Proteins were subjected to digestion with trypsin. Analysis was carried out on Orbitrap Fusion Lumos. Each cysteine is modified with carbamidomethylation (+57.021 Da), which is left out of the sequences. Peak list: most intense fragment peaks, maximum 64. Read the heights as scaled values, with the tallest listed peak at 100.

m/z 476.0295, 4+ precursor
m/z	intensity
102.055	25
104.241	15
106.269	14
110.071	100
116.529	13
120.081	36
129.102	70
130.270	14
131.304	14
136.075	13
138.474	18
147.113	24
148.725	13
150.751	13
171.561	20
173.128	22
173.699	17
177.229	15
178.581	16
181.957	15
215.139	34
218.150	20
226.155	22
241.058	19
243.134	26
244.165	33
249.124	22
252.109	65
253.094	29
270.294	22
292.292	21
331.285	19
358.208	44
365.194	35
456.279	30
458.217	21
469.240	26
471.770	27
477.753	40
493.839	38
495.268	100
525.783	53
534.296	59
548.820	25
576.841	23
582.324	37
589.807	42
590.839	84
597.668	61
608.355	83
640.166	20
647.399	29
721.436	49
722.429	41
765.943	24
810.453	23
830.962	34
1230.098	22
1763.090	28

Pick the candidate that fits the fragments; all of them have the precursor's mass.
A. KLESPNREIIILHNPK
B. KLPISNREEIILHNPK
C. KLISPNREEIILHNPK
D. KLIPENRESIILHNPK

A. b and y ions that find a matching peak: 11 for A, 8 for B, 8 for C and 8 for D.

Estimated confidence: 99%
Marked peaks:
* 102.055 = immonium E
* 110.071 = immonium H
* 129.102 = y1-H2O
* 147.113 = y1
* 215.139 = internal-LE-CO
* 226.155 = y2-H2O
* 243.134 = internal-LE
* 244.165 = y2
* 252.109 = internal-HN
* 358.208 = y3
* 365.194 = internal-LHN
* 469.240 = b8-NH3 2+
* 471.770 = precursor-NH3 4+
* 477.753 = b8 2+
* 495.268 = y4
* 525.783 = b9-NH3 2+
* 534.296 = b9 2+
* 582.324 = b10-NH3 2+
* 590.839 = b10 2+
* 608.355 = y5
* 721.436 = y6
* 722.429 = y12 2+
* 765.943 = y13 2+